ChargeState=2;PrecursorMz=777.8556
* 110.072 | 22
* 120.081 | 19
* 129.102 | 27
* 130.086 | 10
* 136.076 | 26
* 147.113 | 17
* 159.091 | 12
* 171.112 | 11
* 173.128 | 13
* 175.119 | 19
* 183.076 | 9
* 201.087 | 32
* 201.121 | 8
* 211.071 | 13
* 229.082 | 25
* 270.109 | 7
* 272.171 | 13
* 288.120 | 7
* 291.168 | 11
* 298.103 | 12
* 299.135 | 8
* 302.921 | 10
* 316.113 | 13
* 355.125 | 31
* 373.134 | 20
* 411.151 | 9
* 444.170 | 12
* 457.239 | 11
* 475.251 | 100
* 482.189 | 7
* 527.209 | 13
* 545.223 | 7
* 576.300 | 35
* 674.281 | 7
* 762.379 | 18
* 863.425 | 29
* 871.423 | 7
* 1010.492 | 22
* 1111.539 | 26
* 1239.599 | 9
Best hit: (ac)-DASGATFTWTPSSGK, 85%
PTMs: acetylation on the N-terminus
Formula: C68H99N17O25
Monoisotopic mass: 1553.6998 Da
Precursor error: -2.0 ppm
Backbone bonds with an ion: 11 of 14
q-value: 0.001
Observed mass: 1553.697 Da
Matched peaks:
ion	m/z
Imm-F	120.08
y1-H2O	129.10
y1-NH3	130.09
y1	147.11
Imm-W	159.09
a2	201.09
b2-H2O	211.07
b2	229.08
a3	288.12
y3	291.17
b3-H2O	298.10
b3	316.11
b4-H2O	355.13
b4	373.13
b5	444.17
y5-H2O	457.24
y5	475.25
b6-H2O	527.21
b6	545.22
y6	576.30
b7-H2O	674.28
y7	762.38
y8	863.43
y9	1010.49
y10	1111.54
y12	1239.60

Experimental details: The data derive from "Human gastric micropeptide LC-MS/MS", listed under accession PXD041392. Organism(s): Homo sapiens. Recorded for this sample: extract: 3-10 kDa ultrafiltration fraction. The proteins underwent trypsin digestion. Spectra were acquired by HCD fragmentation; the instrument was Orbitrap Fusion Lumos.